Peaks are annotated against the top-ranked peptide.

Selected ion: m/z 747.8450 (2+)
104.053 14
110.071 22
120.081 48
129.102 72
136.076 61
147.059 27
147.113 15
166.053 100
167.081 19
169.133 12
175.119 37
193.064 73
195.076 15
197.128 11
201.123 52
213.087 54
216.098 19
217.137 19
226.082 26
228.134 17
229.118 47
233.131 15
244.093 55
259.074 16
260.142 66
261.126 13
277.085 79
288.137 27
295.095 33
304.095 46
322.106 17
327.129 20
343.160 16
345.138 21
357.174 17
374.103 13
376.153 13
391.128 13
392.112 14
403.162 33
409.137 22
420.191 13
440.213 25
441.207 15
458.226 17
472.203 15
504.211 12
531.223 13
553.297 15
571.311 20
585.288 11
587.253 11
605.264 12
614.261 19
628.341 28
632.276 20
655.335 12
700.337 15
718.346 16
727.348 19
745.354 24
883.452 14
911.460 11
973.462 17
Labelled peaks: y1 = 166.053, y2 = 295.095, y3 = 409.137, b2 = 288.137, b3 = 403.162, b4 = 531.223, b5 = 632.276, b6 = 745.354, b8 = 973.462, y2-H2O = 277.085, y3-CH4SO = 345.138, y3-H2O = 391.128, y3-NH3 = 392.112, y4-CH4SO = 458.226, y4-H2O = 504.211, b5-H2O = 614.261, b6-H2O = 727.348, a1 = 147.059, a2 = 260.142, int. DLN = 343.160, int. LDQ = 357.174, int. DLNE = 472.203, imm. M = 104.053
Assignment: (carb)-MLDQTLLDLNEM(ox)
Confidence: 85%
Next best: none
Calculated mass: 1493.6742 Da
Explained intensity: 38%
Protein match: Isoform 2 of Tropomyosin alpha-3 chain (TPM3, P06753-2)
Residues: 237-248
Neutral mass: 1493.675 Da

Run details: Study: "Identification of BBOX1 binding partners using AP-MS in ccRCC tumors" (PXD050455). The analysed material came from Homo sapiens. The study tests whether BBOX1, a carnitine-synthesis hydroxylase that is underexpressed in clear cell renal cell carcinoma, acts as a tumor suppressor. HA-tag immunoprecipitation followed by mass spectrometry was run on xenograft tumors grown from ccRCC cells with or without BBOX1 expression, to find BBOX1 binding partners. Sample details: material: cell-derived xenograft tumor; extract: HA-agarose immunoprecipitate, tryptic digest. Protein cleavage by trypsin. Fragmentation was carried out by HCD, with Q Exactive HF as the instrument.